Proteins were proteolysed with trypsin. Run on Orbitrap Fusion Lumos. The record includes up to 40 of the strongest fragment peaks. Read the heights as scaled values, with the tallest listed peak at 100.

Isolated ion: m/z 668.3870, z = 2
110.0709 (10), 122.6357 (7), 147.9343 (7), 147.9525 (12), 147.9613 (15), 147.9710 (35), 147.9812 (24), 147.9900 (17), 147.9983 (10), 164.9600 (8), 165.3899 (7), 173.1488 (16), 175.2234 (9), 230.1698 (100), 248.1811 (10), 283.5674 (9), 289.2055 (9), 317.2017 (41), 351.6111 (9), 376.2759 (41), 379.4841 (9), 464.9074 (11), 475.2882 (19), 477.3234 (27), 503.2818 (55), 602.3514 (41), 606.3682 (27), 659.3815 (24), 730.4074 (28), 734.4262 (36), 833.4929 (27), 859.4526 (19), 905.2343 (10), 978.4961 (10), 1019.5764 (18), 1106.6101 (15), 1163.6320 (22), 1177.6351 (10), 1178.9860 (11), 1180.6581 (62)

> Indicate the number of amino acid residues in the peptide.
7 amino acid residues.

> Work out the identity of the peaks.
376.28 y1
477.32 y2
606.37 y3
734.43 y4
833.49 y5
1019.58 y6
317.20 b1
503.28 b2
602.35 b3
730.41 b4
859.45 b5
289.21 a1
475.29 a2
659.38 parent-18^2
230.17 intact tag

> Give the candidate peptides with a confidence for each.
(+229.16)-SWVQETK(+229.16) [firm, 99%]

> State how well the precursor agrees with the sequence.
Theoretical m/z = 668.3873, thus error = -0.4 ppm.

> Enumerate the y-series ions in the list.
y1, y2, y3, y4, y5 and y6.

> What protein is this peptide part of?
Nesprin-1 (SYNE1, A0A8C0SWQ7), residues 5337 to 5343; number of other genes with the same peptide: 1.